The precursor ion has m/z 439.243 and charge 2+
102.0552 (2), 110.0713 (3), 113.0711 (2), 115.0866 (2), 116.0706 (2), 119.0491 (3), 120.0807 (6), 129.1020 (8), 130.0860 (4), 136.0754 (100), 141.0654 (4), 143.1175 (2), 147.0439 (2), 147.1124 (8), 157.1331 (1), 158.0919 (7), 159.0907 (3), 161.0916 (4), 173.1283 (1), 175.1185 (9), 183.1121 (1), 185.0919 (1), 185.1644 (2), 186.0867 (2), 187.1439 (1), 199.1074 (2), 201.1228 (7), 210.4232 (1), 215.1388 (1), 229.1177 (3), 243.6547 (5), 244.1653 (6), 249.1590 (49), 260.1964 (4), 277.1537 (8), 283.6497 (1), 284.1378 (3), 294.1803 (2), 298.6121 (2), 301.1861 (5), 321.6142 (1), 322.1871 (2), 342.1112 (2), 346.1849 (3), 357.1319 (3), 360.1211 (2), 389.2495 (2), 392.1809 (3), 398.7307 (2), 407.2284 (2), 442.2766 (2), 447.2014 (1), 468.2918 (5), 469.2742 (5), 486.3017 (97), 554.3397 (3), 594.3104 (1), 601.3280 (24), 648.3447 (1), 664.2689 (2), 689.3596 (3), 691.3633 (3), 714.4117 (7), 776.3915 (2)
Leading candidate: YLDPTIR
Match confidence: toss-up
Next best: YLDPTLR (toss-up)
Measured neutral mass: 876.471 Da
Peak identities, assuming the first: 136.0754 -> Imm-Y; 158.0919 -> y1-17; 175.1185 -> y1; 187.1439 -> int(TI-28); 199.1074 -> int(PT); 201.1228 -> int(LD-28); 215.1388 -> int(TI); 229.1177 -> int(LD); 243.6547 -> y4^2; 249.1590 -> a2; 277.1537 -> b2; 389.2495 -> y3; 392.1809 -> b3; 468.2918 -> y4-18; 469.2742 -> y4-17; 486.3017 -> y4; 601.3280 -> y5; 714.4117 -> y6

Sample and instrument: Sample organism: Actinia fragacea. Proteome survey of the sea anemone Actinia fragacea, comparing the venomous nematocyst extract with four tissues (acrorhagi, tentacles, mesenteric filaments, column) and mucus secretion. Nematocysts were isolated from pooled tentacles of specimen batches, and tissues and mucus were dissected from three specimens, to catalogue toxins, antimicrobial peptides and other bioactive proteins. Conditions of this sample: material: nematocysts; extract: SDT buffer protein extract, trypsin digest. Enzyme used for proteolysis: trypsin. The peptides were measured on Q Exactive HF.